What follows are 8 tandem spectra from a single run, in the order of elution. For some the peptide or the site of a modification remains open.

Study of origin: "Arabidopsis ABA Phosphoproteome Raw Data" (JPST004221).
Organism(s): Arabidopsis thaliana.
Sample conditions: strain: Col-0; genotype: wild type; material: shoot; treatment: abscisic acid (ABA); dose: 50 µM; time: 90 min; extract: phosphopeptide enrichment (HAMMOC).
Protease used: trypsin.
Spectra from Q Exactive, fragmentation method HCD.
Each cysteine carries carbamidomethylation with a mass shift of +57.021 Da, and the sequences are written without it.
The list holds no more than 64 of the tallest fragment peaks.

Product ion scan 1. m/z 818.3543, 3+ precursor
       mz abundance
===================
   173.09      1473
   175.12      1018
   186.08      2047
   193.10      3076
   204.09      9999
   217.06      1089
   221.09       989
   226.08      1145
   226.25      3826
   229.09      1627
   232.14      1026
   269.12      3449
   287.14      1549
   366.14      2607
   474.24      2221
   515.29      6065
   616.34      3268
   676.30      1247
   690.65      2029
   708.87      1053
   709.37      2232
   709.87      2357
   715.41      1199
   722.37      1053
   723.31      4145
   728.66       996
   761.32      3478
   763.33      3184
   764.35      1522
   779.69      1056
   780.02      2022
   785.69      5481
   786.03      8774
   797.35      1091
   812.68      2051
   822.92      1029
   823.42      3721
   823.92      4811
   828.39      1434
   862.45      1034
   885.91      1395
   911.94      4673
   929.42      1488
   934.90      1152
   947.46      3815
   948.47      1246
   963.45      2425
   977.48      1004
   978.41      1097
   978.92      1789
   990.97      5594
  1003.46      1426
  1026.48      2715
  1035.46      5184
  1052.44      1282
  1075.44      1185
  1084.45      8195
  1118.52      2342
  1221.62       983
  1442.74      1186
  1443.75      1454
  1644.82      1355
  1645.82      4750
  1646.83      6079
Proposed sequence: ATNPDSNGSS[Phospho]HGTGLDM[Oxidation]VTPVSGR
ID confidence: 35%
Alternative assignments: ATNPDSNGS[Phospho]SHGTGLDM[Oxidation]VTPVSGR (30%); ATNPDSNGSSHGT[Phospho]GLDM[Oxidation]VTPVSGR (25%); something else (10%)
Assignments (first sequence):
* 173.09 = b2
* 175.12 = y1
* 232.14 = y2
* 269.12 = b3-H2O
* 287.14 = b3
* 515.29 = y5
* 616.34 = y6
* 715.41 = y7
* 785.69 = precursor-H3PO4+++
* 786.03 = precursor-H3PO4+++ isotope
* 812.68 = precursor-NH3+++
* 828.39 = y17-H3PO4++
* 862.45 = y8
* 977.48 = y9
* 1075.44 = y21-NH3++

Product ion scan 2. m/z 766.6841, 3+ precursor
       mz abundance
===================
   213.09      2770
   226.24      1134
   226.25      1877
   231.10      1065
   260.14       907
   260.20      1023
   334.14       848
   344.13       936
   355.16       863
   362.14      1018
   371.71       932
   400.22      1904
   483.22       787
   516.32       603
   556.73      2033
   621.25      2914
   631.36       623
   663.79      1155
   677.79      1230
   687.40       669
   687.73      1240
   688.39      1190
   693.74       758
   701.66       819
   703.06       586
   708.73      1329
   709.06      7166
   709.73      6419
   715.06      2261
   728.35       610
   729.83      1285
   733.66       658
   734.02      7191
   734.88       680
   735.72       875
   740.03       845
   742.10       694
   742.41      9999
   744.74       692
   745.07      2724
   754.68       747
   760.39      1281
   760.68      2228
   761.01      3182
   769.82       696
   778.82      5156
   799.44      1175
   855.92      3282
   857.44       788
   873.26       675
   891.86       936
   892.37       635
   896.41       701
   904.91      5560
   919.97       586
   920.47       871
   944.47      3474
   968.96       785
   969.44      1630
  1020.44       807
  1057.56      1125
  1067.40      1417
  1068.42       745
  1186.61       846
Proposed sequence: [Acetyl]-STMKPS[Phospho]RSDEISDPEQQIK
ID confidence: 55%
Alternative assignments: [Acetyl]-STMKPSRS[Phospho]DEISDPEQQIK (40%)
Assignments (first sequence):
* 213.09 = b2-H2O
* 231.10 = b2
* 260.14 = int. MK
* 260.20 = y2
* 334.14 = a3
* 344.13 = b3-H2O
* 355.16 = int. PEQ
* 362.14 = b3
* 371.71 = y6++
* 483.22 = int. PEQQ
* 516.32 = y4
* 556.73 = b9++
* 621.25 = b10++
* 677.79 = b11++
* 729.83 = b13-H3PO4++
* 734.02 = precursor-H3PO4+++
* 742.41 = y6
* 760.68 = precursor-H2O+++
* 761.01 = precursor-NH3+++
* 769.82 = b13-H2O++
* 778.82 = b13++
* 855.92 = y15-H3PO4++
* 857.44 = y7
* 891.86 = b15++
* 892.37 = b7-H2O
* 904.91 = y15++
* 919.97 = y16-H3PO4++
* 920.47 = y16-H3PO4++ isotope
* 944.47 = y8
* 968.96 = y16++
* 1057.56 = y9
* 1186.61 = y10

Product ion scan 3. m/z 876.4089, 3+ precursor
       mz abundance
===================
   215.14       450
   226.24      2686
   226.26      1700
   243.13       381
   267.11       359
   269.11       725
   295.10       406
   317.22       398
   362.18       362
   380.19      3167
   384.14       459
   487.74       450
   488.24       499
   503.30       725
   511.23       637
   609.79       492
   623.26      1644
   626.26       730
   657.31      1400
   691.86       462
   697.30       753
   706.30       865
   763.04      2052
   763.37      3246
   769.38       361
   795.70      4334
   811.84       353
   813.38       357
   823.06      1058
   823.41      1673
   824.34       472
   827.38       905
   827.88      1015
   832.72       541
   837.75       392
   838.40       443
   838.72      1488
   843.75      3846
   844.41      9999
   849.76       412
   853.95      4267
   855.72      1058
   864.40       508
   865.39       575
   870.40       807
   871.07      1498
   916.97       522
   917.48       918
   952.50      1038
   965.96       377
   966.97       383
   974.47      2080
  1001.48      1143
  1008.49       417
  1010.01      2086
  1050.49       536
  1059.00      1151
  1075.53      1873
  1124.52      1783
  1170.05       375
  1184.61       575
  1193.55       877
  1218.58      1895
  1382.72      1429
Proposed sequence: IEHMDAGS[Phospho]PARPTPIPNGIEAMSR
ID confidence: 90%
Molecular formula: C107H176N33O38PS2 | Monoisotopic mass: 2626.2033 Da | Matched intensity: 56%
Assignments:
* 215.14 = a2
* 243.13 = b2
* 267.11 = int. EH
* 269.11 = int. HM
* 362.18 = b3-H2O
* 380.19 = b3
* 384.14 = int. HMD
* 487.74 = y9++
* 488.24 = y9++ isotope
* 511.23 = b4
* 623.26 = b11++
* 626.26 = b5
* 691.86 = y13++
* 697.30 = b6
* 763.37 = y7
* 795.70 = y22+++
* 827.38 = b15++
* 827.88 = b15++ isotope
* 843.75 = precursor-H3PO4+++
* 853.95 = y16++
* 870.40 = precursor-H2O+++
* 916.97 = y18-H3PO4++
* 917.48 = y18-H3PO4++ isotope
* 952.50 = y19-H3PO4++
* 965.96 = y18++
* 974.47 = y9
* 1001.48 = y19++
* 1010.01 = y20-H3PO4++
* 1050.49 = y20-NH3++
* 1059.00 = y20++
* 1075.53 = y21-H3PO4++
* 1124.52 = y21++
* 1184.61 = y11
* 1382.72 = y13

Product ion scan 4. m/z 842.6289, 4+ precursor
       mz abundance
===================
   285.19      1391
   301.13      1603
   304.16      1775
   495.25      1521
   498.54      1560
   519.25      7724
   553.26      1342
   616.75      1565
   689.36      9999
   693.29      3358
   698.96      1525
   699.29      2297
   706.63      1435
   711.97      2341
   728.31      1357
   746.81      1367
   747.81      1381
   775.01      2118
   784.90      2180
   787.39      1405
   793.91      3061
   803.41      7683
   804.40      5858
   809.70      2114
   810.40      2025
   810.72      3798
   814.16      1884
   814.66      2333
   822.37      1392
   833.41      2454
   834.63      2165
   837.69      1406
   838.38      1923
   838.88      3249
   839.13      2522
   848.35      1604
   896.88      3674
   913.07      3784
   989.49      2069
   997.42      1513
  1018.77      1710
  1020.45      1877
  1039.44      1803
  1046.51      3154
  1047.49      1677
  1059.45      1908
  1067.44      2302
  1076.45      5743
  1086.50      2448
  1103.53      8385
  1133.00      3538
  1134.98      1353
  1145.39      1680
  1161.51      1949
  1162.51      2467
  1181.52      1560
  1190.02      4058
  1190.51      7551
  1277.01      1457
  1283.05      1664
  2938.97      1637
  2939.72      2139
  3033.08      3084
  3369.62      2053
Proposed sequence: HRSPS[Phospho]PMASSNLM[Oxidation]SNVSNTGLGGWNGLSQER
ID confidence: 35%
Alternative assignments: HRS[Phospho]PSPMASSNLM[Oxidation]SNVSNTGLGGWNGLSQER (30%); HRSPSPMAS[Phospho]SNLM[Oxidation]SNVSNTGLGGWNGLSQER (10%); HRSPSPMASS[Phospho]NLM[Oxidation]SNVSNTGLGGWNGLSQER (10%)
Species: Arabidopsis thaliana
Assignments (first sequence):
* 301.13 = int. WN
* 304.16 = y2
* 495.25 = y8++
* 519.25 = y4
* 616.75 = b11++
* 689.36 = y6
* 698.96 = b19+++
* 699.29 = b19+++ isotope
* 746.81 = b13++
* 803.41 = y7
* 838.38 = precursor-NH3++++
* 896.88 = b16++
* 989.49 = y8
* 997.42 = b18++
* 1039.44 = b19-NH3++
* 1046.51 = y9
* 1067.44 = b20-H2O++
* 1076.45 = b20++
* 1086.50 = y10-NH3
* 1103.53 = y10
* 1133.00 = b21++
* 1161.51 = b22++
* 1181.52 = b23-NH3++
* 1190.02 = b23++
* 1190.51 = b23++ isotope
* 1283.05 = b24++

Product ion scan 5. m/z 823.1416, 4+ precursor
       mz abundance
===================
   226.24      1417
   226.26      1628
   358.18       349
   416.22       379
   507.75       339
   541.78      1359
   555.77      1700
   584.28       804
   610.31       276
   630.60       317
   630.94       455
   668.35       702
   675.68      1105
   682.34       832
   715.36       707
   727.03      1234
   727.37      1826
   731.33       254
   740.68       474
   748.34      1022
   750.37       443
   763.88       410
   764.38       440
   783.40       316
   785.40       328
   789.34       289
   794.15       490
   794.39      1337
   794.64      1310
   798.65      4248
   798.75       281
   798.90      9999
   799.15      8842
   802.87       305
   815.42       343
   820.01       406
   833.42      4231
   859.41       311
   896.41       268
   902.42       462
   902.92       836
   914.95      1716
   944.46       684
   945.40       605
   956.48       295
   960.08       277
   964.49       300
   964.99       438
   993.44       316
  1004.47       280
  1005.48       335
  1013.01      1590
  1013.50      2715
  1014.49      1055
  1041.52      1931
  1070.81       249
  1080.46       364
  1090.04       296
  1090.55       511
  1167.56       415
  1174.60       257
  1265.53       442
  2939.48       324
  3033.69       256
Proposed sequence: RGM[Oxidation]VSSGGPVS[Phospho]PGPVYPGGRPGAGGLMPGMPGTR
ID confidence: 90%
Molecular formula: C136H222N43O44PS3 | Monoisotopic mass: 3288.5356 Da | Matched intensity: 68%
Assignments:
* 358.18 = y7++
* 555.77 = b12-H3PO4++
* 584.28 = b13-H3PO4++
* 610.31 = y19+++
* 675.68 = y21+++
* 682.34 = b15-H3PO4++
* 715.36 = y7
* 727.03 = y23+++
* 727.37 = y23+++ isotope
* 731.33 = b15++
* 748.34 = b8
* 763.88 = b16-H3PO4++
* 764.38 = b16-H3PO4++ isotope
* 798.65 = precursor-H3PO4++++
* 798.90 = precursor-H3PO4++++ isotope
* 799.15 = precursor-H3PO4++++ 2nd isotope
* 833.42 = y18++
* 914.95 = y19++
* 944.46 = b10
* 964.49 = y20++
* 964.99 = y20++ isotope
* 1005.48 = b32+++
* 1013.01 = y21++
* 1041.52 = y22++
* 1090.04 = y23++
* 1090.55 = y23++ isotope
* 1167.56 = b13-H3PO4
* 1265.53 = b13

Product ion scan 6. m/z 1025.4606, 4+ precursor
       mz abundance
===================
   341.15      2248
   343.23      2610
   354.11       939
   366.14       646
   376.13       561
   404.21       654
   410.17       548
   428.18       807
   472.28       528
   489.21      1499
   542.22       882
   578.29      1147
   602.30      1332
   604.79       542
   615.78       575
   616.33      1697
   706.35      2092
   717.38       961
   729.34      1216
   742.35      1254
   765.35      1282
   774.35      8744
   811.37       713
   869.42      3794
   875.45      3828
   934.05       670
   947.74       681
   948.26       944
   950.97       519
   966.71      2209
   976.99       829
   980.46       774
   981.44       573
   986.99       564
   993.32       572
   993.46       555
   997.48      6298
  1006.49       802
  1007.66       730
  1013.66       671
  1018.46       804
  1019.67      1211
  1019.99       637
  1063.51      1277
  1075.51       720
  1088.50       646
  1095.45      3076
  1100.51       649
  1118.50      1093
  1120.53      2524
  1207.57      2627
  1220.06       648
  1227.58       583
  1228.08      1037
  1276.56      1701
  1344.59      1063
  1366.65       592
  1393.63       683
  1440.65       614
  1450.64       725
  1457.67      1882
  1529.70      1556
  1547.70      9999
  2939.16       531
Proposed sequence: SVS[Phospho]PPQQYQPNSAGENSVLNM[Oxidation]NLPGGESGGMTGTGSEPVK
ID confidence: 50%
Alternative assignments: S[Phospho]VSPPQQYQPNSAGENSVLNM[Oxidation]NLPGGESGGMTGTGSEPVK (35%)
Assignments (first sequence):
* 341.15 = int. PGGE
* 343.23 = y3
* 354.11 = b3
* 376.13 = int. NM[Oxidation]N
* 428.18 = int. PGGES
* 472.28 = y4
* 489.21 = int. LNM[Oxidation]N
* 578.29 = b6-H3PO4
* 616.33 = y6
* 706.35 = b7-H3PO4
* 717.38 = y7
* 742.35 = int. PPQQYQ
* 765.35 = y17-H2O++
* 869.42 = b8-H3PO4
* 875.45 = y9
* 997.48 = b9-H3PO4
* 1006.49 = y10
* 1018.46 = y21++
* 1063.51 = y11
* 1095.45 = b9
* 1120.53 = y12
* 1207.57 = y13
* 1366.65 = b13-H3PO4
* 1393.63 = y15
* 1450.64 = y16
* 1529.70 = y17-H2O
* 1547.70 = y17

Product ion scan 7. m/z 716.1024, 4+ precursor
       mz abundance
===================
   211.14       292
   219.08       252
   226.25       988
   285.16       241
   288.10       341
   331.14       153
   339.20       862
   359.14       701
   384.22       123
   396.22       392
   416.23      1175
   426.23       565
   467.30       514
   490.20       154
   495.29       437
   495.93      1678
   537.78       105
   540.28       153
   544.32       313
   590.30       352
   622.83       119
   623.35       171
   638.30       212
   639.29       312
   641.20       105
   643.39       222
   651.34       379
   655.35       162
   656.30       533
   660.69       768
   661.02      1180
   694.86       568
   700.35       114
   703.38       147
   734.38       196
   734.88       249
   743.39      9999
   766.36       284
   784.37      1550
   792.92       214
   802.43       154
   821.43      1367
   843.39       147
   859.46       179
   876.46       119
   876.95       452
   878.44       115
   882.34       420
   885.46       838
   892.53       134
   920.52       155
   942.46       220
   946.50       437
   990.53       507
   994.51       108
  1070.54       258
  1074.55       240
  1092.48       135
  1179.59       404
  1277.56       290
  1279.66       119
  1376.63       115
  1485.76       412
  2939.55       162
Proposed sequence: SMS[Phospho]APSLQPLQGVPSGGLQSSEVKPSGR
ID confidence: 65%
Alternative assignments: SMSAPS[Phospho]LQPLQGVPSGGLQSSEVKPSGR (25%); S[Phospho]MSAPSLQPLQGVPSGGLQSSEVKPSGR (10%)
Assignments (first sequence):
* 211.14 = int. PL
* 219.08 = b2
* 285.16 = int. QGV
* 288.10 = b3-H3PO4
* 339.20 = int. LQP
* 359.14 = b4-H3PO4
* 396.22 = int. PLQG
* 416.23 = y4
* 426.23 = int. PSLQ
* 495.29 = int. PLQGV
* 495.93 = y15+++
* 537.78 = y10++
* 540.28 = int. PSGGLQ
* 544.32 = y5
* 622.83 = y12++
* 641.20 = b6
* 643.39 = y6
* 651.34 = y13++
* 656.30 = b7-H3PO4
* 660.69 = y20+++
* 661.02 = y20+++ isotope
* 694.86 = y14++
* 703.38 = y21+++
* 734.38 = y15-H2O++
* 734.88 = y15-H2O++ isotope
* 743.39 = y15++
* 784.37 = b8-H3PO4
* 792.92 = y16++
* 802.43 = y24+++
* 821.43 = y17++
* 859.46 = y8
* 876.46 = y18-H2O++
* 876.95 = y18-NH3++
* 882.34 = b8
* 885.46 = y18++
* 946.50 = y9
* 990.53 = y20++
* 994.51 = b10-H3PO4
* 1074.55 = y10
* 1092.48 = b10
* 1179.59 = b12-H3PO4
* 1277.56 = b12
* 1376.63 = b13
* 1485.76 = y15

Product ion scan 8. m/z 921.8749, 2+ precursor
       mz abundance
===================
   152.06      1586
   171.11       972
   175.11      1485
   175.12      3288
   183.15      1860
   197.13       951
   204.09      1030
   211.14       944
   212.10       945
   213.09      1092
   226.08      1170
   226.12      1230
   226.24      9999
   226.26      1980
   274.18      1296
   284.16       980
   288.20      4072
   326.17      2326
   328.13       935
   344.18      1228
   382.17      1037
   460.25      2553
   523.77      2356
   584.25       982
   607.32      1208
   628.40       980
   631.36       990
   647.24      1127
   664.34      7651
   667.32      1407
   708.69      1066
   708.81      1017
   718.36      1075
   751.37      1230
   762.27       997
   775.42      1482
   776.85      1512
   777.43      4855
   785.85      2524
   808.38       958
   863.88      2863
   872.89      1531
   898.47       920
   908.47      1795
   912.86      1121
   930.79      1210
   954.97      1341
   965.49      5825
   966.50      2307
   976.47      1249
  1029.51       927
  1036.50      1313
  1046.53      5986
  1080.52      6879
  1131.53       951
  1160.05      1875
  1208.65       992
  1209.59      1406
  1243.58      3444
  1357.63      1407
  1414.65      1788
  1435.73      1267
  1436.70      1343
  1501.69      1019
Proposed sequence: SSS[Phospho]SGNYDGMLGFGDLR
ID confidence: 35%
Alternative assignments: SS[Phospho]SSGNYDGMLGFGDLR (25%); S[Phospho]SSSGNYDGMLGFGDLR (20%); SSSS[Phospho]GNYDGMLGFGDLR (15%)
Assignments (first sequence):
* 171.11 = int. LG
* 175.12 = y1
* 288.20 = y2
* 460.25 = y4
* 607.32 = y5
* 664.34 = y6
* 777.43 = y7
* 785.85 = y15-H3PO4++
* 872.89 = precursor-H3PO4++
* 908.47 = y8
* 912.86 = precursor-H2O++
* 965.49 = y9
* 1080.52 = y10
* 1243.58 = y11
* 1357.63 = y12
* 1414.65 = y13